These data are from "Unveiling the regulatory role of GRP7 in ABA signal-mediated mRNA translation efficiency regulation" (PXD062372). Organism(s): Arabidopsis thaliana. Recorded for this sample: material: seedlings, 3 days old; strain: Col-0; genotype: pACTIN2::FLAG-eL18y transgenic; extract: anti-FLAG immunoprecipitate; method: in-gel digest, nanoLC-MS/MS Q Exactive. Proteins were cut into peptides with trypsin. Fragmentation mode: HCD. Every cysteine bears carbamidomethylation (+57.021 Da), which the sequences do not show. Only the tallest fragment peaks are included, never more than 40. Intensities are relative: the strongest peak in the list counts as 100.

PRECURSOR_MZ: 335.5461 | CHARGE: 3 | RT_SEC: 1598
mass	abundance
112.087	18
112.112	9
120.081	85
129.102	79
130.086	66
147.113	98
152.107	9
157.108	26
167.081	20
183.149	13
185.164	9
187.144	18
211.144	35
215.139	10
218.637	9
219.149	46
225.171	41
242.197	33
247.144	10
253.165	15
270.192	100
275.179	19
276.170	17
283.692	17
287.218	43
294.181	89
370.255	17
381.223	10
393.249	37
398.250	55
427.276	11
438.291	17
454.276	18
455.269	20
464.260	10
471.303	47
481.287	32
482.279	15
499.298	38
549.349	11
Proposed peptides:
1) RLQTIVFK: secure
Mods: none
Elemental formula: C47H81N13O11
Explained intensity: 72%
Bonds covered: 6 of 7
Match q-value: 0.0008
Precursor neutral mass: 1003.616 Da
Matched peaks: 270.19 = b2; 147.11 = y1; 294.18 = y2; 120.08 = F immonium; 129.10 = y1-H2O; 130.09 = y1-NH3; 398.25 = b3; 471.30 = a4; 219.15 = int(VF-CO); 499.30 = b4; 393.25 = y3; 242.20 = a2; 481.29 = b4-H2O; 112.09 = R-NH3 immonium; 187.14 = int(TI-CO); 276.17 = y2-H2O; 370.26 = a3; 253.17 = b2-NH3; 381.22 = b3-NH3; 215.14 = int(TI); 247.14 = int(VF)